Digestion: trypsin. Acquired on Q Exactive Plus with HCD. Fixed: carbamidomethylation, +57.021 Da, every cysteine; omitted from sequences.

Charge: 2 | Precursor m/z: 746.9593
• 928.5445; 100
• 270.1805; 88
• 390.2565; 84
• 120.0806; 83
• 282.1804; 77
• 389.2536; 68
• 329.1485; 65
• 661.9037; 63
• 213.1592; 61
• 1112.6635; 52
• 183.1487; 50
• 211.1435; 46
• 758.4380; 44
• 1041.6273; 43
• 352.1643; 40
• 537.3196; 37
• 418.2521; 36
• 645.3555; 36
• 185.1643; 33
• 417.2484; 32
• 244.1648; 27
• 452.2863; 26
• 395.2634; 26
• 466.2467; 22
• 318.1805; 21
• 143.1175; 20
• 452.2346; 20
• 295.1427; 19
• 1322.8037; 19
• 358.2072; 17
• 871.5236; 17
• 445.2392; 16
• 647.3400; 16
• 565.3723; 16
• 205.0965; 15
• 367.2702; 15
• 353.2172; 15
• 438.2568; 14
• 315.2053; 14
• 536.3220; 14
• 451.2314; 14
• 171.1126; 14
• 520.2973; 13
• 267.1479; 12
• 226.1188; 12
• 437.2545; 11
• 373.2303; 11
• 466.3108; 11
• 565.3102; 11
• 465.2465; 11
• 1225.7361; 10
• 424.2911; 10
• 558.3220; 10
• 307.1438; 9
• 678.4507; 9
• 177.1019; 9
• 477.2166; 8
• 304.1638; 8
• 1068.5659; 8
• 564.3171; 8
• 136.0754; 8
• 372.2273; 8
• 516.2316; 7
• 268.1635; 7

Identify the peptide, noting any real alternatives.
AVPLALGILSISNPK
Estimated confidence: 99%

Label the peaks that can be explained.
- a2, 143.1175
- b2, 171.1126
- y2, 244.1648
- b3, 268.1635
- internal PLA, 282.1804
- y3, 358.2072
- internal PLAL, 395.2634
- a5, 424.2911
- y4, 445.2392
- b5, 452.2863
- y5, 558.3220
- b6, 565.3723
- y6, 645.3555
- y13++, 661.9037
- y7, 758.4380
- y8, 871.5236
- y9, 928.5445
- y10, 1041.6273
- y11, 1112.6635
- y13, 1322.8037

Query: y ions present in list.
y2, y3, y4, y5, y6, y7, y8, y9, y10, y11 and y13.

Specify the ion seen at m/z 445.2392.
The peak at m/z 445.2392 is the ion y4, which here means the last 4 residues (SNPK), charge 1+.

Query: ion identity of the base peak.
The m/z 928.5445 peak is y9, meaning the last 9 residues (GILSISNPK), charge 1+.

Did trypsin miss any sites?
Zero missed sites.